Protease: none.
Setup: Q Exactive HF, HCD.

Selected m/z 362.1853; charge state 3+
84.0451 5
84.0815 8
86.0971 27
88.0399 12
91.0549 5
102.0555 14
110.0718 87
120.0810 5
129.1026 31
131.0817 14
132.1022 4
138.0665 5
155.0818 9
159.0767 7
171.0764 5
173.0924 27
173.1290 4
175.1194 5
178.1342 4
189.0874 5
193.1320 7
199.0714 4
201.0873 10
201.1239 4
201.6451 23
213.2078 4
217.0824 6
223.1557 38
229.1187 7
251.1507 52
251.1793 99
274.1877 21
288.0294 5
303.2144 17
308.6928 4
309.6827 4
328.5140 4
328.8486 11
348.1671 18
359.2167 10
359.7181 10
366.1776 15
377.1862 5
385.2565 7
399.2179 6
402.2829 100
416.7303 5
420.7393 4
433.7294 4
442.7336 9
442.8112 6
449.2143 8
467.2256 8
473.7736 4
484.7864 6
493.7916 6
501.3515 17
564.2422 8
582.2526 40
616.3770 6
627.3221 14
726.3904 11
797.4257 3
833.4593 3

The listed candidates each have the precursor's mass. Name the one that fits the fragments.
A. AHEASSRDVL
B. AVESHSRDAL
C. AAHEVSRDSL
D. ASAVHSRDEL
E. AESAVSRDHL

E, i.e. AESAVSRDHL. Number of matched b and y ions: 1 for A, 1 for B, 1 for C, 2 for D and 7 for E.

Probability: 99%
Identified fragments:
132.1022	y1
627.3221	y5
726.3904	y6
797.4257	y7
399.2179	y7^2
442.7336	y8^2
201.0873	b2
366.1776	y3-18
433.7294	y8-18^2
173.0924	a2
84.0451	E-18 immonium
86.0971	L/I immonium
88.0399	D immonium
102.0555	E immonium
110.0718	H immonium
Probable co-eluting peptide: HLDTDVKRV (3+, m/z 361.54): b2 251.1507, y2 274.1877, y3 402.2829, b4 467.2256, y4 501.3515, b5 582.2526, y5 616.3770